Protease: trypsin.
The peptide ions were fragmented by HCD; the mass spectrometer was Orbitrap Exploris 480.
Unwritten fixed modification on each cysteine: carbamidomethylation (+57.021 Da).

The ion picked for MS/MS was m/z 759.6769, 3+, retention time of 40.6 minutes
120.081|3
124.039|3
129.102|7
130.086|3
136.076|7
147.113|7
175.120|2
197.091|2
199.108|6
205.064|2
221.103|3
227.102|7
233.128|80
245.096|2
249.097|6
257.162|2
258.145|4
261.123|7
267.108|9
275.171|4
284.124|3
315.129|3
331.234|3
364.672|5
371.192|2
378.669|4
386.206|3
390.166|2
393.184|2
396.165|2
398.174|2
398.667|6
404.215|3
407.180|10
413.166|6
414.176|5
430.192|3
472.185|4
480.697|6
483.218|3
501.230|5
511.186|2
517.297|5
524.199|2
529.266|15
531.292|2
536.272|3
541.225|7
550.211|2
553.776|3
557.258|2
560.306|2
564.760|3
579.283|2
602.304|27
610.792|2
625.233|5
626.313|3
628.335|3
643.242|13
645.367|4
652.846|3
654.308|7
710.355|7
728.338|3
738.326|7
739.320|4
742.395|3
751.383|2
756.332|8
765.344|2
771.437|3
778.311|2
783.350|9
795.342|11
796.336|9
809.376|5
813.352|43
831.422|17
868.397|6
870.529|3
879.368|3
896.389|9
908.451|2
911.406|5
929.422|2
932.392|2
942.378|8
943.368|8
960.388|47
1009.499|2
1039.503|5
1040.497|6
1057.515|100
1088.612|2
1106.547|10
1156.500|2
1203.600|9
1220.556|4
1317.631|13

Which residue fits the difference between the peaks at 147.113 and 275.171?
The two peaks differ by 128.058; this matches glutamine (Q), residue mass 128.059.

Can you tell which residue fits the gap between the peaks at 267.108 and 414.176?
The residue matching the gap of 147.068 is phenylalanine (F), residue mass 147.068.

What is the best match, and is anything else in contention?
EHFDNLGM(ox)PYPEGEQLEQK
Confidence in the match: secure

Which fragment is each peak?
* 120.081 = F immonium
* 129.102 = y1-H2O
* 130.086 = y1-NH3
* 136.076 = Y immonium
* 147.113 = y1
* 199.108 = int. PE-CO
* 205.064 = int. GM(ox)
* 227.102 = int. PE
* 233.128 = int. PY-CO
* 245.096 = int. M(ox)P
* 249.097 = b2-H2O
* 257.162 = y2-H2O
* 258.145 = y2-NH3
* 261.123 = int. PY
* 267.108 = b2
* 275.171 = y2
* 284.124 = int. PEG
* 315.129 = int. GEQ
* 371.192 = int. EQL
* 378.669 = b6²⁺
* 386.206 = y3-H2O
* 390.166 = int. YPE
* 396.165 = b3-H2O
* 398.174 = b7-H2O²⁺
* 398.667 = b7-NH3²⁺
* 404.215 = y3
* 407.180 = b7²⁺
* 413.166 = int. PEGE
* 414.176 = b3
* 472.185 = b8-NH3²⁺
* 480.697 = b8²⁺
* 517.297 = y4
* 529.266 = y9²⁺
* 541.225 = int. PEGEQ
* 610.792 = y10²⁺
* 625.233 = b5-H2O
* 628.335 = y5-NH3
* 643.242 = b5
* 654.308 = int. PEGEQL
* 728.338 = a6
* 738.326 = b6-H2O
* 756.332 = b6
* 795.342 = b7-H2O
* 809.376 = y14-NH3²⁺
* 813.352 = b7
* 831.422 = y7
* 896.389 = b8-CH4SO
* 932.392 = a8
* 942.378 = b8-H2O
* 943.368 = b8-NH3
* 960.388 = b8
* 1039.503 = y9-H2O
* 1040.497 = y9-NH3
* 1057.515 = y9
* 1156.500 = b10-CH4SO
* 1317.631 = y11

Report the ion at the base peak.
At m/z 1057.515: y9, corresponding to the last 9 residues (PEGEQLEQK), charge 1+.

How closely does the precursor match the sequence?
m/z (calc) = 759.6758; error = +1.5 ppm.

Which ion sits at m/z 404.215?
m/z 404.215 is y3: the last 3 residues (EQK), charge 1+.

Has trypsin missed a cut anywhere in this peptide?
It has none.